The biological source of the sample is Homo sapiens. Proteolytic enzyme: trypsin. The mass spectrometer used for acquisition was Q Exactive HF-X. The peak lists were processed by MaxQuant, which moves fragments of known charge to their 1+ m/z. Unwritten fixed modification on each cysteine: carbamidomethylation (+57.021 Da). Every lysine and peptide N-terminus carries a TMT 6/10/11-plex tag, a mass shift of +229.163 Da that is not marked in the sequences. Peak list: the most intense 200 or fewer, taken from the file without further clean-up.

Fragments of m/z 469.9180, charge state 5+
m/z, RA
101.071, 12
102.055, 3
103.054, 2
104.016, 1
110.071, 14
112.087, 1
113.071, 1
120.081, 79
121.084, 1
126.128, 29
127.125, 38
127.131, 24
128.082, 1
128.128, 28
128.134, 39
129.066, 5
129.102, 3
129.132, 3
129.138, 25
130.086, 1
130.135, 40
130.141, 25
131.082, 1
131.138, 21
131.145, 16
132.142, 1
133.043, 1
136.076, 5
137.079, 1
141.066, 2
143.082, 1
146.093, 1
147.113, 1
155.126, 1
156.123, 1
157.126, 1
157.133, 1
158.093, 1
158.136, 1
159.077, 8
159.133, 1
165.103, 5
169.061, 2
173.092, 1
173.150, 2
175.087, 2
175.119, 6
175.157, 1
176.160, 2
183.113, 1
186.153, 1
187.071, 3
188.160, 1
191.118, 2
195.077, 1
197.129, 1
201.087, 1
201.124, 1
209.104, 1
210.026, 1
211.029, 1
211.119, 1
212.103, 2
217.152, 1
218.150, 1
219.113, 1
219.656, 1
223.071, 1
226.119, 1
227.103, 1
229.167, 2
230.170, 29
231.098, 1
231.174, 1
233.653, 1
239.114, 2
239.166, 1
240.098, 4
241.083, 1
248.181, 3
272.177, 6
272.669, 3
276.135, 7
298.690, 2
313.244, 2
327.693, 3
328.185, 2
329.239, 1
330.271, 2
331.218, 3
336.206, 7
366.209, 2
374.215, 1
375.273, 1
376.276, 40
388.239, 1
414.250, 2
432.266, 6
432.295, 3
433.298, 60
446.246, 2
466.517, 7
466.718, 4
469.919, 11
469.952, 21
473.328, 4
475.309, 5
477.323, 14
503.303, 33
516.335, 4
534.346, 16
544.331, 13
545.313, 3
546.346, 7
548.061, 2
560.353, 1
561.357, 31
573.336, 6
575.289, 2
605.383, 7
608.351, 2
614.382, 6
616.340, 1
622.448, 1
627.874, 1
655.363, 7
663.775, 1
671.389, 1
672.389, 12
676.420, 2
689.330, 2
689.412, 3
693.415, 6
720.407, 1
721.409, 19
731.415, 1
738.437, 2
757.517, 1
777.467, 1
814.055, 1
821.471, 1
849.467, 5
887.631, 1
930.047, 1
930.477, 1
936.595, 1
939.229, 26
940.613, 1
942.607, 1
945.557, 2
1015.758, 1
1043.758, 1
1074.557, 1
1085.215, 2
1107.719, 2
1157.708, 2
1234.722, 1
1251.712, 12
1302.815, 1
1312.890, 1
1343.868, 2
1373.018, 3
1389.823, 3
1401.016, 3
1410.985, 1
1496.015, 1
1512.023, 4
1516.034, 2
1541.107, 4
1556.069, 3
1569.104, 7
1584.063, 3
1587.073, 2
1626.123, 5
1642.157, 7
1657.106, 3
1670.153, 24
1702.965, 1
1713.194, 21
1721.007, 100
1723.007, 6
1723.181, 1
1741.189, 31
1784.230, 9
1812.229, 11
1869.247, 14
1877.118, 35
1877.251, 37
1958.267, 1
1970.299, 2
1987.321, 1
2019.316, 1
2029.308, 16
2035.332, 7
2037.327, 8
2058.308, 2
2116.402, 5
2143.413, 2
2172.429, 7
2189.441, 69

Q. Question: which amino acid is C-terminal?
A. K, that is, lysine.

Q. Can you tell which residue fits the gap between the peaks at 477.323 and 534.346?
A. The peaks are 57.023 apart, matching glycine (G) with residue mass 57.021.

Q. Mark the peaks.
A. 376.276: y1, 477.323: y2, 239.166: y2++, 534.346: y3, 605.383: y4, 676.420: y5, 777.467: y6, 945.557: y8, 1302.815: y9, 1043.758: b3, 1401.016: b4, 1569.104: b6, 1670.153: b7, 1741.189: b8, 1812.229: b9, 1869.247: b10, 1970.299: b11, 516.335: y3-H2O, 1723.181: b8-H2O, 1015.758: a3, 1373.018: a4, 1541.107: a6, 1642.157: a7, 1713.194: a8, 1784.230: a9, 466.517: prec-NH3^5, 469.919: prec^5, 230.170: cleaved tag, 126.128: tag reporter, 127.125: tag reporter, 127.131: tag reporter, 128.128: tag reporter, 128.134: tag reporter, 129.132: tag reporter, 129.138: tag reporter, 130.135: tag reporter, 130.141: tag reporter, 131.138: tag reporter, 131.145: tag reporter, 132.142: tag reporter M+1, 231.174: cleaved tag M+1, 466.718: prec-NH3^5 M+1

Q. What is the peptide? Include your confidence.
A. KVKKPATAAGTK
Match confidence: very high, 99%
Lower-ranked matches: none found

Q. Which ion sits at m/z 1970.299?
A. m/z 1970.299 is b11: the first 11 residues (KVKKPATAAGT), charge 1+.